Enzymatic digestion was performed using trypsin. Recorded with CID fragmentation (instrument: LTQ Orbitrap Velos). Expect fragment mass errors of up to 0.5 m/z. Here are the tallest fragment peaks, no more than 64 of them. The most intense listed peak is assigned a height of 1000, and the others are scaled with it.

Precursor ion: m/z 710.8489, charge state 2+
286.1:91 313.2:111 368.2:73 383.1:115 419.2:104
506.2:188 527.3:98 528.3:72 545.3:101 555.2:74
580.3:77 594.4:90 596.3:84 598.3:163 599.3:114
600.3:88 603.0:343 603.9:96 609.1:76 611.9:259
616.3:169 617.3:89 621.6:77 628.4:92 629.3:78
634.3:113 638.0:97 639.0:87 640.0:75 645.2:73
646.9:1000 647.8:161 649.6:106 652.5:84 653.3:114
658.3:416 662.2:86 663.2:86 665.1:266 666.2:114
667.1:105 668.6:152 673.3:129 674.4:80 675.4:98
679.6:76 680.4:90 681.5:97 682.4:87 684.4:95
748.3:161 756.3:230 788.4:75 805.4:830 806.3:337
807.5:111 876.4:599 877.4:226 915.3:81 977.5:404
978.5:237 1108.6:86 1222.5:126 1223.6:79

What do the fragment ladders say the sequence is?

Precursor record: m/z 710.8489 | charge 2+ | neutral mass 1419.683 Da.

y ladder from the C-terminus, baseline water + proton = 19.018:
y(n) 419.2: +400.2 = an unread stretch
y(n) 506.2: +87.0 = S
y(n) 634.3: +128.1 = K/Q
y(n) 748.3: +114.0 = N
y(n) 805.4: +57.1 = G
y(n) 876.4: +71.0 = A
y(n) 977.5: +101.1 = T
y(n) 1108.6: +131.1 = M
y(n) 1222.5: +113.9 = N
Step from the final y ion to the whole peptide (MH+): 198.2 = a gap (could be P + T, or V + V, in either order)

Series: b; read from: N-terminus; start: a proton (1.007):
b(n) 313.2: +312.2 = a gap consistent with R + R
b(n) 545.3: +232.1 = a gap (could be M + T, in either order)
b(n) 616.3: +71.0 = A
b(n) 673.3: +57.0 = G
b(n) 915.3: +242.0 = a gap (could be E + L/I, or K/Q + N, in either order)

From these steps alone: [198.2 Da]NMTAGN(K/Q)S[400.2 Da].

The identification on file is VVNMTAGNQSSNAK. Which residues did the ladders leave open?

- VV: calculated 198.137, observed 198.2
- SNAK: calculated 400.207, observed 400.2
Total: 1419.678 Da calculated, 1419.683 Da from the precursor.

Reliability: almost certain
Matched peaks: 313.2 -> b3, 419.2 -> y4, 506.2 -> y5, 527.3 -> b5-H2O, 545.3 -> b5, 555.2 -> y11^2+, 598.3 -> b6-H2O, 603.0 -> y12-H2O^2+, 611.9 -> y12^2+, 616.3 -> b6, 617.3 -> b6 isotope, 634.3 -> y6, 673.3 -> b7, 748.3 -> y7, 788.4 -> y8-NH3, 805.4 -> y8, 806.3 -> y8 isotope, 876.4 -> y9, 877.4 -> y9 isotope, 915.3 -> b9, 977.5 -> y10, 978.5 -> y10 isotope, 1108.6 -> y11, 1222.5 -> y12, 1223.6 -> y12 isotope